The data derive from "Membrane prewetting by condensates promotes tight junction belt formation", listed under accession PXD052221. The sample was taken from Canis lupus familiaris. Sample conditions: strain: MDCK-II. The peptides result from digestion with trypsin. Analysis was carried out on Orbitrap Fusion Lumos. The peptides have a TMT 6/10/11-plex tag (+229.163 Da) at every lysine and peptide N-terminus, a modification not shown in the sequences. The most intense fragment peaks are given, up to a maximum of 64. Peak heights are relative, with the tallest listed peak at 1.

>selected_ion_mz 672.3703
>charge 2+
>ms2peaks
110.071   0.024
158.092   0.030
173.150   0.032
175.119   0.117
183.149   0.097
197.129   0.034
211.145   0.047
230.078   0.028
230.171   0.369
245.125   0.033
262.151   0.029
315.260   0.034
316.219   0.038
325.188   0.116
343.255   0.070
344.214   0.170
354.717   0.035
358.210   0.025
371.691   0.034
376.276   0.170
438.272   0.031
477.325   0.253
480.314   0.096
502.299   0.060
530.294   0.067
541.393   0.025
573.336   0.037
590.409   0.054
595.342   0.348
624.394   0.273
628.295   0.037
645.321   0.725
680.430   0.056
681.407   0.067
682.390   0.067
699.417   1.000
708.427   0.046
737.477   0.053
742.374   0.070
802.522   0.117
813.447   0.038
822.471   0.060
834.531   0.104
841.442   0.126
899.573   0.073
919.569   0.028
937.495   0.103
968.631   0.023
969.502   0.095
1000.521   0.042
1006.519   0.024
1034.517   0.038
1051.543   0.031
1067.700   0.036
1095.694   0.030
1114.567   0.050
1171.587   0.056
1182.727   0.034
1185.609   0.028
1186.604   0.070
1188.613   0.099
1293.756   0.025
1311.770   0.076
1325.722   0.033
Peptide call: NWDPVQLSR, probability 99%
PTMs: only the fixed ones | Elemental formula: C57[13C]4H95N16[15N]O17 | Precursor mass error: +4.8 ppm | Species: Canis lupus | Precursor neutral mass: 1342.726 Da | Order not shown by the fragments: none
Peak identities: y1-NH3 at 158.092 | y1 at 175.119 | internal-PV at 197.129 | intact tag at 230.171 | y2-NH3 at 245.125 | y2 at 262.151 | a1 at 316.219 | internal-PVQ at 325.188 | b1 at 344.214 | y3-NH3 at 358.210 | internal-PVQL at 438.272 | a2 at 502.299 | b2 at 530.294 | b3-NH3 at 628.295 | b3 at 645.321 | y6-H2O at 681.407 | y6-NH3 at 682.390 | y6 at 699.417 | b4 at 742.374 | a5 at 813.447 | b5 at 841.442 | b6 at 969.502 | y8 at 1000.521